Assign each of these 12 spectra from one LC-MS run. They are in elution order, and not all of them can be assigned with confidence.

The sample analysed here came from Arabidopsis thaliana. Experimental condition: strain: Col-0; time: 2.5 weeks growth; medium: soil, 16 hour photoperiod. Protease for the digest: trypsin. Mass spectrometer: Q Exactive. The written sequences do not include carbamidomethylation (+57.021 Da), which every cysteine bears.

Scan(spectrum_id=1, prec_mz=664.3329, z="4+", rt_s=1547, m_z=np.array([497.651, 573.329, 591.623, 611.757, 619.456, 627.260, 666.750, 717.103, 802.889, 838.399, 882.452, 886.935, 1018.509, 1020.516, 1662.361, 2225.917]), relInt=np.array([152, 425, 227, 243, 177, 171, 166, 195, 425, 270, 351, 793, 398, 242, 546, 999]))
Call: VEEEKPAVPAAEEEKSSEAAPVETK, probability 0.90
Mass error: +2.1 ppm
Backbone bonds with an ion: 6 of 24
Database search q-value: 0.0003
Peak identities: 886.935 = y17++; 573.329 = y5+; 802.889 = y15++; 1018.509 = y10+; 882.452 = b8+; 838.399 = y16++; 1020.516 = y20++; 591.623 = y17+++; 627.260 = internal-PAAEEE

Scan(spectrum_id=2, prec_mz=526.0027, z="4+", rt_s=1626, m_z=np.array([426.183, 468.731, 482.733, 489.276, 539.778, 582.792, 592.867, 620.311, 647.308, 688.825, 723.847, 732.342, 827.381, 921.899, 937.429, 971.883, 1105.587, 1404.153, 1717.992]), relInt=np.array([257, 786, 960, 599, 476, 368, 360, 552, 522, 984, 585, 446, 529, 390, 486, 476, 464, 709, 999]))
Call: LEDRPSEHLSETSMNVEK, probability 0.90
Mass error: +1.1 ppm
Backbone bonds with an ion: 6 of 17
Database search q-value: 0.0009
Peak identities: 688.825 = b12-H2O++; 482.733 = b8++; 489.276 = y4+; 620.311 = y5+; 827.381 = b7+; 647.308 = b11++; 937.429 = y8+; 732.342 = b13-H2O++; 582.792 = b10++

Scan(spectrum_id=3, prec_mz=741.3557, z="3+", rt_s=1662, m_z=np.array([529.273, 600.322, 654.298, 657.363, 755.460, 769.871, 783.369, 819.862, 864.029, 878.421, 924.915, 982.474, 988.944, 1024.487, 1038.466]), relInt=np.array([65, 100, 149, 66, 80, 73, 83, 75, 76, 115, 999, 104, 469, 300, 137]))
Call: RAPAGFYDTADEDRPADQVK, probability 0.90
Mass error: +2.4 ppm
Backbone bonds with an ion: 7 of 19
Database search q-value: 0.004
Peak identities: 924.915 = b17++; 988.944 = b18++; 1024.487 = y19-H2O++; 1038.466 = b19++; 878.421 = b8+; 600.322 = b6+; 657.363 = y6+; 529.273 = y9++

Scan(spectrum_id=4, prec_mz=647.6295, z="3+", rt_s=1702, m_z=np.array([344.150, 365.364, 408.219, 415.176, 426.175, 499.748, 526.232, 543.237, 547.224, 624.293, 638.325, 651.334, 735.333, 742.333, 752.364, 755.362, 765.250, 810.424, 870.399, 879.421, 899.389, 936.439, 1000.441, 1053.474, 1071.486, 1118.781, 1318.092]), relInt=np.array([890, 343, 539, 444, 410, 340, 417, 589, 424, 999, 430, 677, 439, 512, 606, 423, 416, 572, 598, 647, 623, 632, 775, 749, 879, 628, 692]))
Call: LDDAQQAQATM(ox)QSEFNK, probability 0.99
Mass error: +4.4 ppm
Backbone bonds with an ion: 10 of 16
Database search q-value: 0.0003
Peak identities: 624.293 = y5+; 344.150 = b3+; 1071.486 = y9+; 1000.441 = y8+; 1053.474 = y9-H2O+; 936.439 = y8-CH4SO+; 899.389 = y7+; 752.364 = y6+; 870.399 = b8+; 543.237 = b5+; 408.219 = y3+; 742.333 = b7+; 415.176 = b4+; 735.333 = y6-NH3+

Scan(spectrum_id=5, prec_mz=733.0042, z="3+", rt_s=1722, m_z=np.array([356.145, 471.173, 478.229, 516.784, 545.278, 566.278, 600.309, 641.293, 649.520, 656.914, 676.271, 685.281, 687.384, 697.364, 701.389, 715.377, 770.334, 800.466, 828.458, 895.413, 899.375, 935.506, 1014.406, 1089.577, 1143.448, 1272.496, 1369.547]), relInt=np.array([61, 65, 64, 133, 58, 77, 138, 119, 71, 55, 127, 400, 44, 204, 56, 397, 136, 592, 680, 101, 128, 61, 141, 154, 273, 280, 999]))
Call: LRPSSSSIPEEDEEYTDSR, probability 0.99
Mass error: +4.1 ppm
Backbone bonds with an ion: 9 of 18
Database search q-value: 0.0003
Peak identities: 1369.547 = y11+; 828.458 = b8+; 800.466 = a8+; 685.281 = y11++; 715.377 = b7+; 1272.496 = y10+; 1143.448 = y9+; 697.364 = b7-H2O+; 1014.406 = y8+; 770.334 = y6+; 899.375 = y7+; 676.271 = y11-H2O++; 641.293 = y5+; 471.173 = internal-PEED; 478.229 = y4+; 356.145 = internal-PEE; 687.384 = a7+

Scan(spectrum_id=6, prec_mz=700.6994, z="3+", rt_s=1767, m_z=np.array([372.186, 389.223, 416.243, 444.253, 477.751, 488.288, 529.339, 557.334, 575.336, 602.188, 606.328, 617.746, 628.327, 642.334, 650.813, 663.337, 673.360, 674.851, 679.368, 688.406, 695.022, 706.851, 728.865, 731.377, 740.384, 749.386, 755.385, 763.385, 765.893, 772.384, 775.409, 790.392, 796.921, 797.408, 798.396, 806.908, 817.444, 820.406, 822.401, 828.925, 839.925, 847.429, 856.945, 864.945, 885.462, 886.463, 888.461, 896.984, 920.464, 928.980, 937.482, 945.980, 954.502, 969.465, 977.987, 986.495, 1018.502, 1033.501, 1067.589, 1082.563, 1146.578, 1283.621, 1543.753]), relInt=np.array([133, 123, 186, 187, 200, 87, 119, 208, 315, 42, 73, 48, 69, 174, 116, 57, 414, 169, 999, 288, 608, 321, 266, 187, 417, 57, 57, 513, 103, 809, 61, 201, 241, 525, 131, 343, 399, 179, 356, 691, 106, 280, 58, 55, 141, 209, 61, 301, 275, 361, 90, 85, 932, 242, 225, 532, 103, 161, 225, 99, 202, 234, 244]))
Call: KDSIISNQM(ox)IHELSVQNK, probability 0.99
Mass error: +3.9 ppm
Backbone bonds with an ion: 14 of 17
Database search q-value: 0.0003
Taxon: Arabidopsis thaliana
Peak identities: 679.368 = precursor-CH4SO+++; 954.502 = y8+; 772.384 = y13++; 828.925 = y14++; 695.022 = precursor-NH3+++; 986.495 = y17++; 763.385 = b13++; 740.384 = b7-H2O+; 817.444 = y7+; 928.980 = y16++; 806.908 = b14++; 706.851 = b12++; 896.984 = y16-CH4SO++; 688.406 = y6+; 847.429 = b15-H2O++; 920.464 = b16++; 728.865 = y12++; 1543.753 = y13+; 796.921 = y14-CH4SO++; 1283.621 = b11+; 977.987 = y17-NH3++; 1067.589 = y9+; 886.463 = b8+; 557.334 = b5+; 1146.578 = b10+; 477.751 = y8++; 444.253 = b4+; 820.406 = y14-NH3++; 642.334 = b11++; 1033.501 = b9+; 885.462 = y15++; 372.186 = y3-NH3+; 798.396 = b14-NH3++; 529.339 = a5+; 937.482 = y8-NH3+; 488.288 = y4+; 663.337 = y11-NH3++

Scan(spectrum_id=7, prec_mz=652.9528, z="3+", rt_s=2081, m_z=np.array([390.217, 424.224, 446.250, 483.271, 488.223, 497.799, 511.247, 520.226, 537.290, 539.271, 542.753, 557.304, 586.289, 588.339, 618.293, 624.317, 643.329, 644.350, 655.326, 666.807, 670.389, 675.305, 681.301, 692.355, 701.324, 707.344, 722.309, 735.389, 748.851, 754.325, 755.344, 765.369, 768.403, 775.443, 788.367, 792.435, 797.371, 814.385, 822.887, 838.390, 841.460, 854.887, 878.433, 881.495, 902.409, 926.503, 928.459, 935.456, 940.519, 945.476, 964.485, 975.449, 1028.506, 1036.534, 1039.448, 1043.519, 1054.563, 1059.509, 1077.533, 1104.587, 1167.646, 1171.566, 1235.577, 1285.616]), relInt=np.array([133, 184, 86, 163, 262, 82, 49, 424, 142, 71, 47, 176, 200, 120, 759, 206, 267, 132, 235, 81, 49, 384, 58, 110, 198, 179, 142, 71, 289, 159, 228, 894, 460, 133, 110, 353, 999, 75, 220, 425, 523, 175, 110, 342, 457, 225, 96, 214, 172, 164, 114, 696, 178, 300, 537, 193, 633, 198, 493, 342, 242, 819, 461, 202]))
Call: M(ox)TDPFNPVHM(ox)MSFSGAR, probability 0.60 or M(ox)TDPFNPVHMM(ox)SFSGAR, probability 0.40
Too few site-determining ions to place the modification firmly.
Taxon: Arabidopsis thaliana
Peak identities (best match): 797.371 = y14++; 765.369 = y14-CH4SO++; 618.293 = y11++; 975.449 = y9-CH4SO+; 1039.448 = y9+; 1235.577 = y11+; 902.409 = y8+; 838.390 = y8-CH4SO+; 520.226 = y9++; 675.305 = y12++; 748.851 = y13++; 755.344 = y7+; 822.887 = y15-CH4SO++; 624.317 = y6+; 1285.616 = y12-CH4SO+; 586.289 = y11-CH4SO++; 854.887 = y15++; 537.290 = y5+; 390.217 = y4+; 692.355 = internal-PFNPVH; 788.367 = y14-H2O++; 666.807 = y12-NH3++

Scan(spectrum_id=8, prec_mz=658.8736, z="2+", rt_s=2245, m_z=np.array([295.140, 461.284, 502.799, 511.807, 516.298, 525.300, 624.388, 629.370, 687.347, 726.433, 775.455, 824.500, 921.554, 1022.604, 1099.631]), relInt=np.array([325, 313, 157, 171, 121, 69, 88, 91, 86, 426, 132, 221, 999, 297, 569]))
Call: FFTPSINLLHK, probability 0.90
Mass error: +2.9 ppm
Backbone bonds with an ion: 4 of 10
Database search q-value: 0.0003
Taxon: Arabidopsis thaliana
Peak identities: 921.554 = y8+; 295.140 = b2+; 461.284 = y8++; 1022.604 = y9+; 824.500 = y7+; 511.807 = y9++; 502.799 = y9-H2O++; 624.388 = y5+

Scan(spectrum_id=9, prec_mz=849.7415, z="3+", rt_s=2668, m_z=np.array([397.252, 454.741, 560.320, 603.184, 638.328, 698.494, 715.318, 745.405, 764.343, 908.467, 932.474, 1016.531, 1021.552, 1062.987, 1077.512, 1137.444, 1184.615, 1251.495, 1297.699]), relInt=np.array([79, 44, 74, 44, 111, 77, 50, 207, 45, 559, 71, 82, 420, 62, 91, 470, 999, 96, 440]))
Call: TAAYQNDEEDIIYIYNAYLHK, probability 0.90
Mass error: +2.4 ppm
Backbone bonds with an ion: 8 of 20
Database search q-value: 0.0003
Peak identities: 1184.615 = y9+; 908.467 = y7+; 1137.444 = b10+; 1297.699 = y10+; 1021.552 = y8+; 745.405 = y6+; 397.252 = y3+; 560.320 = y4+; 454.741 = y7++

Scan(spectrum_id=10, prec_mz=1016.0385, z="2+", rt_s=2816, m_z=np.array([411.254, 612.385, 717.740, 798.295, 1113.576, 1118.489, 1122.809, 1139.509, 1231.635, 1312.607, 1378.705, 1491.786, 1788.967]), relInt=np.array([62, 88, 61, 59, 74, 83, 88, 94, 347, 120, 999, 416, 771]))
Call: NQPSIIFFDEIDGLAPVR, probability 0.90
Mass error: +7.5 ppm
Backbone bonds with an ion: 5 of 17
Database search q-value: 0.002
Peak identities: 1378.705 = y12+; 1788.967 = y16+; 1491.786 = y13+; 1231.635 = y11+; 612.385 = y6+

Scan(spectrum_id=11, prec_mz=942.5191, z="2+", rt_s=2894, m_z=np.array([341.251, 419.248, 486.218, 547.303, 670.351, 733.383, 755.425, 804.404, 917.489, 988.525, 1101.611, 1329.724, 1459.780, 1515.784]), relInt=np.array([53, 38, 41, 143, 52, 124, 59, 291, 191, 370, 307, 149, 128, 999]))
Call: LAAIGEDLLAIAADQPFR, probability 0.99
Mass error: +4.4 ppm
Backbone bonds with an ion: 9 of 17
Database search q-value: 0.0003
Peak identities: 1515.784 = y14+; 988.525 = y9+; 1101.611 = y10+; 804.404 = y7+; 917.489 = y8+; 1329.724 = y12+; 547.303 = y4+; 670.351 = b7+; 419.248 = y3+

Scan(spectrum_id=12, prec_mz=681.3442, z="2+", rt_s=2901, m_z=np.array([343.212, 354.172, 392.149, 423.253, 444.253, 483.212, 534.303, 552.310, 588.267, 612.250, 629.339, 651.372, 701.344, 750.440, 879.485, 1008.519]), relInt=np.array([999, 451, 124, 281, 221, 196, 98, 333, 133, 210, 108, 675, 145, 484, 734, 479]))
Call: (pyro)-QELEEVVEYLK, probability 0.90
Mass error: -1.7 ppm
Backbone bonds with an ion: 6 of 10
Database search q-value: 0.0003
Peak identities: 879.485 = y7+; 651.372 = y5+; 750.440 = y6+; 1008.519 = y8+; 354.172 = b3+; 552.310 = y4+; 423.253 = y3+; 612.250 = b5+; 483.212 = b4+